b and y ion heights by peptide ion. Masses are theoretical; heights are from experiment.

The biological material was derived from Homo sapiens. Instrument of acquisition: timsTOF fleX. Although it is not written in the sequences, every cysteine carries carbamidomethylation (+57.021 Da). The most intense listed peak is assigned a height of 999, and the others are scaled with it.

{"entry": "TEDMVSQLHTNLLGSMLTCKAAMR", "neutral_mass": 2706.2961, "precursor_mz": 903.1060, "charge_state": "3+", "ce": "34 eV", "ms2": [[669.838,668,"y12++"],[770.377,558,"b14++"],[783.402,309,"y14++"],[837.407,999,"y7"],[902.455,558,"y16++"],[904.408,676,"b8"],[1168.563,375,"y10"],[1181.597,389,"y21++"]]}

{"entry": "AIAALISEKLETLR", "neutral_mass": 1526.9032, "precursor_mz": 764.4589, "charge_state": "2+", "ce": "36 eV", "ms2": [[389.251,742,"y3"],[440.287,614,"b5"],[553.371,657,"b6"],[631.377,471,"y5"],[640.403,614,"b7"],[759.472,999,"y6"],[769.445,528,"b8"],[888.515,685,"y7"],[975.547,728,"y8"],[1010.624,128,"b10"],[1088.631,714,"y9"],[1201.715,542,"y10"],[1272.752,728,"y11"]]}

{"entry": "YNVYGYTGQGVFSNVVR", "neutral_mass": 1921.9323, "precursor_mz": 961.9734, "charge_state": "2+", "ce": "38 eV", "ms2": [[274.187,999,"y2"],[278.114,920,"b2"],[377.182,430,"b3"],[487.299,438,"y4"],[540.245,596,"b4"],[574.331,421,"y5"],[597.267,333,"b5"],[721.399,491,"y6"],[760.330,622,"b6"],[820.468,184,"y7"],[861.378,315,"b7"],[877.489,105,"y8"],[1005.548,377,"y9"],[1046.458,473,"b9"],[1062.569,394,"y10"],[1103.479,368,"b10"],[1163.617,315,"y11"],[1326.680,140,"y12"],[1349.616,193,"b12"],[1383.702,579,"y13"],[1546.765,508,"y14"]]}

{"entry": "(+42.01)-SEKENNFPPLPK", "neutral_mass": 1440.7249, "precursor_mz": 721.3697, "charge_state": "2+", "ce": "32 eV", "ms2": [[516.230,681,"b4"],[551.355,681,"y5"],[744.316,802,"b6"],[812.466,681,"y7"],[891.384,999,"b7"],[926.509,802,"y8"],[1055.552,151,"y9"],[1183.647,136,"y10"],[1198.574,136,"b10"]]}

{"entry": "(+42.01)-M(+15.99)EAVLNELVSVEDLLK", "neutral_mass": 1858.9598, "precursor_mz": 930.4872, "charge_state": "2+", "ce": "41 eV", "ms2": [[319.096,408,"b2"],[390.133,491,"b3"],[488.308,296,"y4"],[489.201,142,"b4"],[602.285,816,"b5"],[617.350,473,"y5"],[716.328,319,"b6"],[716.419,236,"y6"],[803.451,999,"y7"],[845.371,502,"b7"],[902.519,319,"y8"],[958.455,236,"b8"],[1015.603,420,"y9"],[1057.523,349,"b9"],[1144.646,260,"y10"],[1258.689,438,"y11"],[1371.773,236,"y12"],[1470.841,313,"y13"],[1541.879,53,"y14"]]}

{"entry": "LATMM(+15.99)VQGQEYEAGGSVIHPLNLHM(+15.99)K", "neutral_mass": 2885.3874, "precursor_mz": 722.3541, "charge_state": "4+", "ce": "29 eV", "ms2": [[431.207,353,"y3"],[564.252,53,"b5"],[609.345,570,"y10++"],[663.320,71,"b6"],[681.372,411,"y12++"],[709.882,452,"y13++"],[745.401,999,"y14++"],[791.379,212,"b7"],[809.922,546,"y15++"],[848.400,270,"b8"],[868.471,59,"y7"],[891.454,129,"y16++"],[955.975,417,"y17++"],[976.459,259,"b9"],[1105.502,282,"b10"],[1112.544,382,"y20++"]]}

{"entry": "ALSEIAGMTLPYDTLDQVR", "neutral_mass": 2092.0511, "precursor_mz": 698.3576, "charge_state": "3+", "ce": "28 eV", "ms2": [[272.160,435,"b3"],[402.246,653,"y3"],[514.287,257,"b5"],[517.273,663,"y4"],[553.777,999,"y9++"],[610.320,544,"y10++"],[630.357,682,"y5"],[642.346,544,"b7"],[731.405,415,"y6"],[773.386,188,"b8"],[846.432,524,"y7"],[874.434,752,"b9"],[911.456,712,"y16++"],[954.972,643,"y17++"],[987.518,653,"b10"],[1009.495,89,"y8"],[1011.514,495,"y18++"],[1106.548,267,"y9"],[1320.679,228,"y11"],[1508.741,228,"y13"]]}

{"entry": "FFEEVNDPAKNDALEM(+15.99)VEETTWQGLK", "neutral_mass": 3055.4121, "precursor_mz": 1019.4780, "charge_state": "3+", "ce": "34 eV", "ms2": [[317.218,691,"y3"],[445.277,128,"y4"],[631.356,478,"y5"],[652.298,340,"b5"],[732.404,521,"y6"],[739.333,574,"b13++"],[790.387,436,"y13++"],[833.452,446,"y7"],[881.368,935,"b7"],[933.914,808,"b16++"],[962.494,372,"y8"],[1049.457,999,"b9"],[1091.537,244,"y9"],[1213.539,648,"b21++"],[1381.645,648,"y24++"],[1455.661,988,"b25++"]]}

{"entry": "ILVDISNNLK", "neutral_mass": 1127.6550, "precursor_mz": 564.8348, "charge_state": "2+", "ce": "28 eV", "ms2": [[441.271,310,"b4"],[554.355,178,"b5"],[575.315,201,"y5"],[688.399,279,"y6"],[803.426,596,"y7"],[902.494,999,"y8"],[982.557,70,"b9"],[1015.578,434,"y9"]]}

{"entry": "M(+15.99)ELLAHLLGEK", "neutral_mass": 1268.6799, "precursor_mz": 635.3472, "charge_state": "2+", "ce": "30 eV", "ms2": [[277.085,624,"b2"],[333.177,785,"y3"],[390.169,999,"b3"],[446.261,410,"y4"],[503.253,553,"b4"],[559.345,259,"y5"],[574.291,633,"b5"],[696.404,268,"y6"],[711.349,526,"b6"],[767.441,562,"y7"],[824.433,455,"b7"],[880.525,170,"y8"],[937.518,259,"b8"],[993.609,348,"y9"],[1122.652,107,"y10"],[1123.582,205,"b10"]]}

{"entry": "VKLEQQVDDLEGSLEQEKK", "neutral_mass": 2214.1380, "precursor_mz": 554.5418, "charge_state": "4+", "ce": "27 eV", "ms2": [[470.297,674,"b4"],[532.309,108,"y4"],[580.812,999,"y10++"],[598.356,674,"b5"],[638.325,349,"y11++"],[661.352,361,"y5"],[695.838,710,"y12++"],[726.414,518,"b6"],[774.436,518,"y6"],[861.468,445,"y7"],[906.455,120,"b16++"],[918.489,120,"y8"]]}

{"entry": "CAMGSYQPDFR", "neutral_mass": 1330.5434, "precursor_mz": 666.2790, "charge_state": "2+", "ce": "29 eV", "ms2": [[322.187,535,"y2"],[420.137,642,"b4"],[534.267,583,"y4"],[662.326,500,"y5"],[670.232,583,"b6"],[798.291,357,"b7"],[825.389,999,"y6"],[912.421,844,"y7"],[969.442,642,"y8"],[1100.483,107,"y9"]]}

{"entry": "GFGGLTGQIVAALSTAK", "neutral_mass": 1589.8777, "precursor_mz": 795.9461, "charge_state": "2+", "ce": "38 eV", "ms2": [[406.230,647,"y4"],[519.314,999,"y5"],[533.272,760,"b6"],[590.293,647,"b7"],[590.351,601,"y6"],[661.388,829,"y7"],[718.352,250,"b8"],[760.456,715,"y8"],[831.436,272,"b9"],[873.540,760,"y9"],[1001.541,783,"b11"],[1001.599,148,"y10"],[1058.620,601,"y11"],[1072.579,102,"b12"],[1159.668,114,"y12"],[1185.663,272,"b13"]]}